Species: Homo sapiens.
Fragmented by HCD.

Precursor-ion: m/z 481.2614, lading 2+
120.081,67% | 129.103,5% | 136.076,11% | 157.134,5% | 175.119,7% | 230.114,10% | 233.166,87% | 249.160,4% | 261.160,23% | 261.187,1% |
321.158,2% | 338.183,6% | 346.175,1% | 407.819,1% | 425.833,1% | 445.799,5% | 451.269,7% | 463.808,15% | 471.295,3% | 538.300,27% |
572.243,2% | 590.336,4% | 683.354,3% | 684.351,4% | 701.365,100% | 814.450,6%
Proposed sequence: FLYSLYR (0.99)
PTMs: none | Chemical formula: C48H68N10O11 | Calculated mass: 960.5069 Da | Error: +1.4 ppm | Observed mass: 960.508 Da | Stretches of unproven order: none
Marked peaks:
120.081,67% = imm(F) | 129.103,5% = ? | 136.076,11% = imm(Y) | 157.134,5% = ? | 175.119,7% = y1 | 230.114,10% = ? | 233.166,87% = a2 | 249.160,4% = ? | 261.160,23% = b2 | 261.187,1% = ? |
321.158,2% = y2-NH3 | 338.183,6% = y2 | 346.175,1% = ? | 407.819,1% = ? | 425.833,1% = ? | 445.799,5% = ? | 451.269,7% = y3 | 463.808,15% = ? | 471.295,3% = ? | 538.300,27% = y4 |
572.243,2% = ? | 590.336,4% = ? | 683.354,3% = y5-H2O | 684.351,4% = ? | 701.365,100% = y5 | 814.450,6% = y6